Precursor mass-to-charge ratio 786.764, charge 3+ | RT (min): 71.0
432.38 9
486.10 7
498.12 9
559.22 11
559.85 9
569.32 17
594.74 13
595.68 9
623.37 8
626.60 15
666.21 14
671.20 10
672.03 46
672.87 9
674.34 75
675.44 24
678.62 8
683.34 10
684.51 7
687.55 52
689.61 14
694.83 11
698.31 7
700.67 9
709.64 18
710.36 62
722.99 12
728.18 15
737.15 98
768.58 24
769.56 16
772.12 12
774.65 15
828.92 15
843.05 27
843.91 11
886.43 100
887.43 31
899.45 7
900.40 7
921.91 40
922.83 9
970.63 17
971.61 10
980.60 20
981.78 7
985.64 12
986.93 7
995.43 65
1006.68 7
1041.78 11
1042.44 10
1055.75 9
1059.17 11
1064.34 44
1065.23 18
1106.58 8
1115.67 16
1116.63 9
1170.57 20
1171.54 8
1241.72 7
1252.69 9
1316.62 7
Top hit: KLQPETLAVHAGQVPDPTTLSR [high]
Modified residues: none | Calculated mass: 2357.2703 Da | Backbone bonds with an ion: 10 of 21 | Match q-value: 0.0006 | Protein's organism: Thermaerobacillus caldiproteolyticus | Observed mass: 2357.270 Da | Stretches of unproven order: P4-V9, P15-D16, P17-R22
Peak labels:
674.34	y6
886.43	y8
985.64	y9
1170.57	y11
1241.72	y12
995.43	y19++
1059.17	y20++
1115.67	y21++
980.60	b9
623.37	b12++
687.55	b13++
737.15	b14++
843.05	b16++
1106.58	y21-H2O++
559.22	y5-H2O or b10++
594.74	b11++ or b17+++
675.44	y6 iso1
887.43	y8 iso1
981.78	b9 iso1
1171.54	y11 iso1

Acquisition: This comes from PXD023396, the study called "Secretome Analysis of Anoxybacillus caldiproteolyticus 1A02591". Organism of origin: Thermaerobacillus caldiproteolyticus. Conditions of this sample: strain: 1A02591; material: culture supernatant (secretome); medium: casein medium (0.3% casein, 0.2% yeast extract, artificial seawater, pH 7.5); time: 12 h growth at 55°C; extract: TCA/acetone precipitated proteins, trypsin digest; genome: JAEILW000000000. Digestion of the proteins employed trypsin. Recorded with CID fragmentation (instrument: LTQ Orbitrap Elite). Low-resolution MS/MS; allow 0.5 m/z on fragment masses.